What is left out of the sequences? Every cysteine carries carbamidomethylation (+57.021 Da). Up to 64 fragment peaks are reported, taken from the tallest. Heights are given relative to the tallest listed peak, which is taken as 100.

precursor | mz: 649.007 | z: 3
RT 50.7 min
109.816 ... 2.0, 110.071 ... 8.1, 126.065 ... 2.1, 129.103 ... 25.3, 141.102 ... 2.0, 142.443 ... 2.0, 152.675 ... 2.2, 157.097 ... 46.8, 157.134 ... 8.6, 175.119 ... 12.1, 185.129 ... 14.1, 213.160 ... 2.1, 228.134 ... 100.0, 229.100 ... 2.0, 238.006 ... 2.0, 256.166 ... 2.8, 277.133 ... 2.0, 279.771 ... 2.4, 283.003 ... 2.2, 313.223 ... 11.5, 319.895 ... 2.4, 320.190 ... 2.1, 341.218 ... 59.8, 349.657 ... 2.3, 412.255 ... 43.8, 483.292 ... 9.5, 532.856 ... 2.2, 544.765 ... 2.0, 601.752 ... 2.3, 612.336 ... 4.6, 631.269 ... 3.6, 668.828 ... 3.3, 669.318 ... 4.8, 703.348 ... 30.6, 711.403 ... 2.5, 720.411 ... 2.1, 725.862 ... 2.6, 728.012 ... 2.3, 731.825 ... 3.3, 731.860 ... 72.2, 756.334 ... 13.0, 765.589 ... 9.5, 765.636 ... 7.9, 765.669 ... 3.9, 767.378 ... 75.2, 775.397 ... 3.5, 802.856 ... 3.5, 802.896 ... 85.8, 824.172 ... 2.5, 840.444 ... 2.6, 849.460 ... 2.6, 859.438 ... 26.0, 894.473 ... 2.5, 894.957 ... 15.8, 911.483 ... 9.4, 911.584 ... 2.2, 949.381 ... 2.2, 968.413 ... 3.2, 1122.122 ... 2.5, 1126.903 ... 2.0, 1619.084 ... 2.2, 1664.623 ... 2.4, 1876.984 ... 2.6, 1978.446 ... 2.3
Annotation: 129.103: a1 | 157.097: b1 | 157.134: int. AL-28 | 175.119: y1 | 185.129: int. AL | 228.134: b2 | 256.166: int. ALA | 313.223: a3 | 341.218: b3 | 412.255: b4 | 483.292: b5 | 703.348: y12^2 | 731.860: y13^2 | 756.334: y6 | 767.378: y14^2 | 802.896: y15^2 | 859.438: y16^2 | 894.957: y17^2 | 968.413: y8
First choice: [Carbamyl]-LALAAGPALRPDMSYAER
Confidence: 0.99
Modifications: carbamylation on the N-terminus
Share of listed intensity explained: 82%
Cleavages seen: 9 of 17
Protein: Atrophin-1 (ATN1, P54259)
Species: Homo sapiens
Observed mass: 1943.999 Da

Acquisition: Derived from Homo sapiens. Sample details: strain: U2OS; material: cells; extract: SUMO-modified peptides enriched; method: Q Exactive HF, fractionated; fraction: fraction 5. Cleaved with trypsin. Peptide fragmentation: HCD.